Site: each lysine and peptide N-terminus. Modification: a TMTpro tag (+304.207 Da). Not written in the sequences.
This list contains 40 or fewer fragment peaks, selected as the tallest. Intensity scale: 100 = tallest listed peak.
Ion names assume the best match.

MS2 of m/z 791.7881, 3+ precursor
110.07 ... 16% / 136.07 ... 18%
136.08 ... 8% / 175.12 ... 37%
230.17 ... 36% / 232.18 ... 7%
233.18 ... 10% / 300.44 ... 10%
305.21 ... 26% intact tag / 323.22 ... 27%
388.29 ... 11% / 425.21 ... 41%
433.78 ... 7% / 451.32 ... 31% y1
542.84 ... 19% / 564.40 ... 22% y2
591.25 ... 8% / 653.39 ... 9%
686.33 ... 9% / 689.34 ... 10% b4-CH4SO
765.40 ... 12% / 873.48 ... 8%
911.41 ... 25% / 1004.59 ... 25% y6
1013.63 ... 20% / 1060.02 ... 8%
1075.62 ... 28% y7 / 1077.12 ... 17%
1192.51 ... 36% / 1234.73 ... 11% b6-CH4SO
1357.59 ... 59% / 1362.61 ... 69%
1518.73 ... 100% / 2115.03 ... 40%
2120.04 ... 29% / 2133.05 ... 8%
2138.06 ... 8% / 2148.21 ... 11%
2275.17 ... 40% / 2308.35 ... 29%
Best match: M(ox)EGDLKAPEVDIK, 90%
Mods: oxidation on M1 | Molecular formula: C86[13C]21H180N18[15N]6O32S | Mass error: -0.8 ppm | Matched intensity: 16% | Cleavages seen: 4 of 12 | Source protein: Neuroblast differentiation-associated protein AHNAK (AHNAK, Q09666) | Residues: 4026-4038 | Organism: Homo sapiens | Stretches of unproven order: M1-K6, P8-D11

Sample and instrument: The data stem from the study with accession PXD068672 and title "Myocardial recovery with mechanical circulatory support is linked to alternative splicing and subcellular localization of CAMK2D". Taxon: Homo sapiens. SP3 digestion with Lys-C/trypsin, serial TiO2 then Fe-NTA phosphopeptide enrichment, TMTpro labelling, high-pH reversed-phase fractionation into 12 fractions, nanoLC C18 on Q Exactive HF-X, MS2 by HCD. Digestion: trypsin. The data come from Q Exactive HF-X. These are deconvoluted peaks, so an ion of higher charge, the precursor included, can appear at its 1+ m/z.